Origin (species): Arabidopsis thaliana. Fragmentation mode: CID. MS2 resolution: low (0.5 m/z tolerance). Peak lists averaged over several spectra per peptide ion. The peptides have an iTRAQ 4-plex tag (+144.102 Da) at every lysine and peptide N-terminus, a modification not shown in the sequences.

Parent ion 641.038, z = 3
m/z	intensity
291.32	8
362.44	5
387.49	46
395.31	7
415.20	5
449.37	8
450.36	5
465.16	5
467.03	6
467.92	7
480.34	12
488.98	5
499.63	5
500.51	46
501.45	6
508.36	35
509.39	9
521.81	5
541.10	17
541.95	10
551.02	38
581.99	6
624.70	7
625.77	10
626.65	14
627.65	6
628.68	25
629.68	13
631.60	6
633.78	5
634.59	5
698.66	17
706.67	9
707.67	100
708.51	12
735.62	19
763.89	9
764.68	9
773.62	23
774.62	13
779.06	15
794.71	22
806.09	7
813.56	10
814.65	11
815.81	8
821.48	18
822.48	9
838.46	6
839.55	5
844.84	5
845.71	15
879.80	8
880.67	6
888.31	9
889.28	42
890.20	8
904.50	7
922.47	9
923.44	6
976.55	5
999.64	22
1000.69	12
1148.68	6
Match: SYLPSQ(+0.98)TPEPLKK
How sure: confident
Mods: deamidation on Q6
Molecular formula: C80[13C]9H145N18[15N]3O25
Explained intensity: 54%
Backbone bonds with an ion: 7 of 12
Species: Arabidopsis thaliana
Residues whose order the peaks leave open: P4-Q6, P8-E9, P10-K12
Identified fragments: y1 291.32, y4++ 387.49, b2 395.31, a3 480.34, y6++ 500.51, b3 508.36, b3 iso1 509.39, y7++ 551.02, y10-H2O++ 698.66, y10++ 707.67, y11++ 763.89, y4 773.62, y4 iso1 774.62, b6 821.48, b6 iso1 822.48, y12++ 845.71, b7-H2O 904.50, b7 922.47, b7 iso1 923.44, y6 999.64, y6 iso1 1000.69, b9 1148.68